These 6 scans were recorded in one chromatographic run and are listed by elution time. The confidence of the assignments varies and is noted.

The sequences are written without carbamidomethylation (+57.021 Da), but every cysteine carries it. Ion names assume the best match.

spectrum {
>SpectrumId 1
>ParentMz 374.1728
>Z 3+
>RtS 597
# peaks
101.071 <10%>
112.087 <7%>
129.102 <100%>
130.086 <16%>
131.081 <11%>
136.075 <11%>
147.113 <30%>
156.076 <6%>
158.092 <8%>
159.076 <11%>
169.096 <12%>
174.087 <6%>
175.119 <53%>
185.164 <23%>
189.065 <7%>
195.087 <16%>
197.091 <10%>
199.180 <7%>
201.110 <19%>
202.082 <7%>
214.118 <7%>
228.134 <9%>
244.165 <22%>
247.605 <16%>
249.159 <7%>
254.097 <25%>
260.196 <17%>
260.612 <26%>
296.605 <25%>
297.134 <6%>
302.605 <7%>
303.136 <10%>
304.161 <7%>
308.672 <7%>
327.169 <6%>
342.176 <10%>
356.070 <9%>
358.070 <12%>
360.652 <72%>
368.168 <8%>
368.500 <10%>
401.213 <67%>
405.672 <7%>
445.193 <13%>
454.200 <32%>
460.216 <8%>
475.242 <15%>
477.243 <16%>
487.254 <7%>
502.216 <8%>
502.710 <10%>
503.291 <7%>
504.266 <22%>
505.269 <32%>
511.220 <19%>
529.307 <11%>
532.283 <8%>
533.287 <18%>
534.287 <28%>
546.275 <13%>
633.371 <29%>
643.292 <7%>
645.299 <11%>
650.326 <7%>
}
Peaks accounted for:
ion	m/z
y_1 +R	175.119
y_2 +E	304.161
y_3 +P	401.213
y_3^2	201.110
y_4 +K	529.307
y_7^2 +AGD(ca)	405.672
y_8^2 +P	454.200
y_8^3	303.136
y_9^2 +N	511.220
b_2 +VN	214.118
b_7^2	360.652
y_1-NH3	158.092
y_8-H2O^2	445.193
y_9-H2O^2	502.216
y_9-NH3^2	502.710
b_2-NH3	197.091
precursor-H2O^3	368.168
precursor-NH3^3	368.500
R-NH3 immonium	112.087
Candidates: {"VNPAGDKPER + a calcium ion in place of two protons (+37.947 Da) (site open)": "90%"}

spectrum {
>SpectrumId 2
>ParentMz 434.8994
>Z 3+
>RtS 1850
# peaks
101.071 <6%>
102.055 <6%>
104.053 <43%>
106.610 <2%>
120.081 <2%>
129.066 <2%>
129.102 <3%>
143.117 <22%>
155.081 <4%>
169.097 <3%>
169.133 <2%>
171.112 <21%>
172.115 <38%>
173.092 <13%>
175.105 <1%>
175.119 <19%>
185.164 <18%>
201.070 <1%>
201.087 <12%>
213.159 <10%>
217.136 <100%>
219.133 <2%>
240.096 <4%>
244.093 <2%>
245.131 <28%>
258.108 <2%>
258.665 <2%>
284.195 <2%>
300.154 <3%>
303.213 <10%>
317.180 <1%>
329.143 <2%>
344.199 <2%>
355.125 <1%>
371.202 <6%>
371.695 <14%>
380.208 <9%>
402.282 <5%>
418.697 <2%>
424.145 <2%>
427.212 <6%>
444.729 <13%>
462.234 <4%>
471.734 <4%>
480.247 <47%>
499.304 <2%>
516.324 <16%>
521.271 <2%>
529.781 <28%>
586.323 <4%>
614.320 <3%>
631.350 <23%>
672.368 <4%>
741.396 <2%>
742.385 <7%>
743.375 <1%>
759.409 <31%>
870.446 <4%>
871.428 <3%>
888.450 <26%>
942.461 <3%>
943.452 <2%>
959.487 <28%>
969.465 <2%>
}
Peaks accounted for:
ion	m/z
y_1 +R	175.119
y_2 +K	303.213
y_3 +V	402.282
y_4 +N	516.324
y_4^2	258.665
y_5 +D	631.350
y_6 +Q	759.409
y_6^2	380.208
y_7 +E	888.450
y_7^2	444.729
y_8 +A	959.487
y_8^2	480.247
y_9^2 +V	529.781
y_10^2 +L	586.323
b_2 +ML	245.131
b_3 +V	344.199
y_5-NH3	614.320
y_6-H2O	741.396
y_6-NH3	742.385
y_6-H2O^2	371.202
y_6-NH3^2	371.695
y_7-H2O	870.446
y_7-NH3	871.428
y_8-NH3	942.461
y_8-NH3^2	471.734
y_9-NH3^2	521.271
a_2	217.136
internal VA-CO	143.117
internal VA	171.112
internal AE-CO	173.092
internal LV-CO	185.164
internal AE	201.087
internal LV	213.159
internal EQ-H2O	240.096
internal QD	244.093
internal EQ	258.108
internal LVA	284.195
internal VAE	300.154
internal AEQ	329.143
Q immonium	101.071
E immonium	102.055
M immonium	104.053
Candidates: {"MLVAEQDNVKR": "99%"}

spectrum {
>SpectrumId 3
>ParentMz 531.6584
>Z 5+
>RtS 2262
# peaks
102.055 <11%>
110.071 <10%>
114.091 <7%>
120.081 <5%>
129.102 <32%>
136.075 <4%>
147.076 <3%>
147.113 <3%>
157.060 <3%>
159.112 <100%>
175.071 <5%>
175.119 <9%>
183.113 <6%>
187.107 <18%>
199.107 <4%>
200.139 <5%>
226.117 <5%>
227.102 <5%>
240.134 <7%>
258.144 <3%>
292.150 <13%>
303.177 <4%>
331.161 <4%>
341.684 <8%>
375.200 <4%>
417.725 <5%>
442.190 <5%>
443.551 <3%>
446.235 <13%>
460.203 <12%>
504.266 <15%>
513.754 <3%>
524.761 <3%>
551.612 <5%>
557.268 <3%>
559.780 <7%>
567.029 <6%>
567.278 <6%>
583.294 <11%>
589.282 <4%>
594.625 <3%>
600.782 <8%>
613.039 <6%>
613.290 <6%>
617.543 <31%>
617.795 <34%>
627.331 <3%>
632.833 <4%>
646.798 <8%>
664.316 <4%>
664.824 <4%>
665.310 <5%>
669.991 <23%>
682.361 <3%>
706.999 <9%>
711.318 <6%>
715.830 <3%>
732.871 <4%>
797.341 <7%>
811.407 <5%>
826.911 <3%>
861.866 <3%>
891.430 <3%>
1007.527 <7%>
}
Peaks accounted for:
ion	m/z
y_1 +R	175.119
y_3 +AE	375.200
y_4 +A	446.235
y_5 +H	583.294
y_5^2	292.150
y_6 +V	682.361
y_6^2	341.684
y_7 +E	811.407
y_9 +PV	1007.527
y_9^2	504.266
y_11^2 +KE	632.833
y_13^2 +AE	732.871
y_15^2 +ST	826.911
y_15^3	551.612
y_16^2 +E	891.430
y_16^3	594.625
y_18^3 +PE	669.991
b_2 +SV	187.107
y_10-H2O^2	559.780
a_2	159.112
internal EP-CO	199.107
internal EP	227.102
internal KE-H2O	240.134
internal KE	258.144
internal SDK	331.161
internal SDKE	460.203
E immonium	102.055
H immonium	110.071
Candidates: {"SVSDKEPEESTAEKEPVEVHAAER via the M+1 peak": "99%"}

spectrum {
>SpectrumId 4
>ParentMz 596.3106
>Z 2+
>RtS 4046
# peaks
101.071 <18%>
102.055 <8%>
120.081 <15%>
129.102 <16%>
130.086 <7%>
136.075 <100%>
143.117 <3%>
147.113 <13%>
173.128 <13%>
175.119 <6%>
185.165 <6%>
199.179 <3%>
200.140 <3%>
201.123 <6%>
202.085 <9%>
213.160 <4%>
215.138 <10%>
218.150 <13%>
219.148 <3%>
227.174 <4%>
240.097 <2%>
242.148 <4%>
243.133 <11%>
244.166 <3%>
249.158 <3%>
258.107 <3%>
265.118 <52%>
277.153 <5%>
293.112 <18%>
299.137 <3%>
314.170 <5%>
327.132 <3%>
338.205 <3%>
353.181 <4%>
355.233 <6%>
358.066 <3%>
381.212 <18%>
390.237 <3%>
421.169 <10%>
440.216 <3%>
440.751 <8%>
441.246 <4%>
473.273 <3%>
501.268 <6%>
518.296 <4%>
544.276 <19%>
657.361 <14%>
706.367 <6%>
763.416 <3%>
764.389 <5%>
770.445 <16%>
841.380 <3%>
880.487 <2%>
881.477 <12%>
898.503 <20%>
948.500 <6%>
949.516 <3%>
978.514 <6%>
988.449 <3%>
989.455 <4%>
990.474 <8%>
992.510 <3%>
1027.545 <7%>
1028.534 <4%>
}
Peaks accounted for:
ion	m/z
y_1 +K	147.113
y_2 +A	218.150
y_3 +Y	381.212
y_4 +Y	544.276
y_5 +L	657.361
y_6 +L	770.445
y_7 +Q	898.503
y_8 +E	1027.545
b_2 +YE	293.112
b_3 +Q	421.169
y_1-H2O	129.102
y_1-NH3	130.086
y_2-H2O	200.140
y_2-NH3	201.123
y_7-NH3	881.477
y_7-NH3^2	441.246
a_2	265.118
internal LL-CO	199.179
internal LL	227.174
internal EQ-H2O	240.097
internal QL	242.148
internal LY-CO	249.158
internal EQ	258.107
internal LY	277.153
internal YY-CO	299.137
internal YY	327.132
internal QLL	355.233
internal LLY	390.237
internal LYY	440.216
internal QLLY	518.296
Q immonium	101.071
E immonium	102.055
Y immonium	136.075
Candidates: {"YEQLLYYAK via the M+1 peak": "99%"}

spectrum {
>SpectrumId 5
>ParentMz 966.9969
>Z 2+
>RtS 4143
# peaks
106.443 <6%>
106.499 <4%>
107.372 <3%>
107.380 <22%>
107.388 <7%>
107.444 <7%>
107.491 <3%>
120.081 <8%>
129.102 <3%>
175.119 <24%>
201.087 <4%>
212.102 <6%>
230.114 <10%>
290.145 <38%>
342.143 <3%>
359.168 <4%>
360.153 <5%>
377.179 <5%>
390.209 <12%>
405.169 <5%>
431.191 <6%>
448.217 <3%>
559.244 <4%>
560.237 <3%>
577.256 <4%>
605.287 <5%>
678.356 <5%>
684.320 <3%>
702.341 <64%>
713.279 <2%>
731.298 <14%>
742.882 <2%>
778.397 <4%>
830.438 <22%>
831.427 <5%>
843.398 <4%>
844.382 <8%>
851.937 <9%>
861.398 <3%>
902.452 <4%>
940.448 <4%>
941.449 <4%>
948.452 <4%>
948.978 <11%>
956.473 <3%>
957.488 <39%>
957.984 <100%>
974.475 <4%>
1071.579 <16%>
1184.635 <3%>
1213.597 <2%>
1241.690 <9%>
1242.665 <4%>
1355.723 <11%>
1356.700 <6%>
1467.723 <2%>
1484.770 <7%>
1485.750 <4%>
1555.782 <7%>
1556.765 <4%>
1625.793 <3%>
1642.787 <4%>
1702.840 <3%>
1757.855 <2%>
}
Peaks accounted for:
ion	m/z
y_1 +R	175.119
y_2 +D	290.145
y_3 +D	405.169
y_5 +SL	605.287
y_6 +P	702.341
y_7 +K	830.438
y_9 +LQ	1071.579
y_10 +L	1184.635
y_11 +G	1241.690
y_12 +N	1355.723
y_12^2	678.356
y_13 +E	1484.770
y_13^2	742.882
y_14 +A	1555.782
y_14^2	778.397
y_15 +F	1702.840
y_15^2	851.937
y_16^2 +T	902.452
b_2 +QT	230.114
b_3 +F	377.179
b_4 +A	448.217
b_5 +E	577.256
b_8 +NGL	861.398
b_9 +L	974.475
b_16	1757.855
y_6-H2O	684.320
y_8-NH3	941.449
y_13-NH3	1467.723
b_2-H2O	212.102
b_3-H2O	359.168
b_3-NH3	360.153
b_4-NH3	431.191
b_5-H2O	559.244
b_5-NH3	560.237
b_7-NH3	731.298
b_8-H2O	843.398
b_8-NH3	844.382
b_9-H2O	956.473
b_11-NH3	1213.597
b_15-NH3	1625.793
precursor-H2O^2	957.488
precursor-NH3^2	957.984
internal AE	201.087
F immonium	120.081
Candidates: {"QTFAENGLLQKPSLDDR via the M+1 peak": "99%"}

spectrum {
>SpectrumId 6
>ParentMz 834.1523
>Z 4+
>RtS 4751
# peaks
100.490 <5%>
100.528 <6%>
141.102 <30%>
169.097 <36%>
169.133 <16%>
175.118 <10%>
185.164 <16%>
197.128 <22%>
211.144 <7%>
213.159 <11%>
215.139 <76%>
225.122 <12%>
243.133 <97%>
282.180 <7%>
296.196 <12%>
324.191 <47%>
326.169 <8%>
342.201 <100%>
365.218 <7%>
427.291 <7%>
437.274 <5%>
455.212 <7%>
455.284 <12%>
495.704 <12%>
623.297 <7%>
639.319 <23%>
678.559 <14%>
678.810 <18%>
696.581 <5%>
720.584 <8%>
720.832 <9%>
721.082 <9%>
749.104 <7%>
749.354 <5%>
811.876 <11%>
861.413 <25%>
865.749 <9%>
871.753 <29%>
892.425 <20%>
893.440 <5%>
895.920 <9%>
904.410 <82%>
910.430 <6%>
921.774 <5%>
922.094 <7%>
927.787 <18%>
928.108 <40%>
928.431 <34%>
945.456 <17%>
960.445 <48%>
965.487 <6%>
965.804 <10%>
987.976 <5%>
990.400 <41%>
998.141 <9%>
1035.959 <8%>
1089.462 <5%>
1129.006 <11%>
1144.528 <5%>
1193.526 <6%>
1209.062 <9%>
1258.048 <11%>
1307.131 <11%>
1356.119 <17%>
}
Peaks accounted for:
ion	m/z
y_1 +R	175.118
y_5	639.319
y_8 +PSS(ph)	990.400
y_8^2	495.704
y_9 +V	1089.462
y_17^2	1035.959
y_19^2 +SV	1129.006
y_20^2 +E	1193.526
y_21^2 +E	1258.048
y_23^2 +PV	1356.119
y_23^3	904.410
y_25^3 +PA	960.445
y_26^3 +L	998.141
b_2 +EI	243.133
b_3 +V	342.201
b_4 +L	455.284
y_8-H3PO4	892.425
y_21-H3PO4^2	1209.062
y_23-H3PO4^2	1307.131
b_2-H2O	225.122
b_3-H2O	324.191
b_4-H2O	437.274
a_2	215.139
a_4	427.291
internal PA-CO	141.102
internal PA	169.097
internal PV-CO	169.133
internal IV-CO	185.164
internal PV	197.128
internal LP	211.144
internal IV	213.159
internal LPA	282.180
internal PVE	326.169
internal PAPV	365.218
internal PVEE	455.212
internal PAPVEE	623.297
Candidates: {"EIVLPAPVEESVTEHEVEKEVPSS(ph)PTHER": "80%", "EIVLPAPVEESVTEHEVEKEVPS(ph)SPTHER": "10%"}

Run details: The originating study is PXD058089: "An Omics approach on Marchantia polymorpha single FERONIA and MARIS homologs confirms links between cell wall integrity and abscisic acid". organism=Marchantia polymorpha. enzyme=trypsin. Note that the data were acquired on Q Exactive Plus with HCD fragmentation.